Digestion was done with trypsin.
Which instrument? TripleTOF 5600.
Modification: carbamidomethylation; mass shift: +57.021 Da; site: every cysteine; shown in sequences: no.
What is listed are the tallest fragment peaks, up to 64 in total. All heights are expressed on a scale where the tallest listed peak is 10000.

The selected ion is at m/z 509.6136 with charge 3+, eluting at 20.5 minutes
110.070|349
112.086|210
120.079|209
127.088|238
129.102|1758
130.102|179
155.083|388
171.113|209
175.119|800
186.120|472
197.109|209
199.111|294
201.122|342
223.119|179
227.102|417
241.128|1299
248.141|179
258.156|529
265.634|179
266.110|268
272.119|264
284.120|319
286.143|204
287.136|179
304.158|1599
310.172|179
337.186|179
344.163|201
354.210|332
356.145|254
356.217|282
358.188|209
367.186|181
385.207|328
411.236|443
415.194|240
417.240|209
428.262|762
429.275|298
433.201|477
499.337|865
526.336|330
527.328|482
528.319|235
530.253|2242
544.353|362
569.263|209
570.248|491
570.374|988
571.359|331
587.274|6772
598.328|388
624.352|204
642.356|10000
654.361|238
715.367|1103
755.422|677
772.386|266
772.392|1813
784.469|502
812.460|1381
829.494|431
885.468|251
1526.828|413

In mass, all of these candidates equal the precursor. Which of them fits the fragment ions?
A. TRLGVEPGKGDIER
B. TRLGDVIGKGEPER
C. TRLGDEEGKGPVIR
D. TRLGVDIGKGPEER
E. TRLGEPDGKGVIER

Choice D, TRLGVDIGKGPEER. b and y ions matched in the spectrum: 6 for A, 13 for B, 3 for C, 15 for D and 6 for E.

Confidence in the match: 99%
Ions assigned: 112.086 = Imm-R-NH3; 171.113 = LG internal; 175.119 = y1; 227.102 = PE internal; 241.128 = b2-NH3; 258.156 = b2; 265.634 = y4^2+; 287.136 = y2-NH3; 304.158 = y2; 354.210 = b3-NH3; 356.145 = PEE internal; 358.188 = y6^2+; 385.207 = LGVD internal; 411.236 = b4-NH3; 415.194 = y3-H2O; 428.262 = b4; 433.201 = y3; 527.328 = b5; 530.253 = y4; 569.263 = y5-H2O; 570.248 = y5-NH3; 587.274 = y5; 624.352 = b6-H2O; 642.356 = b6; 715.367 = y6; 772.392 = y7; 784.469 = a8; 812.460 = b8; 885.468 = y8; 1526.828 = parent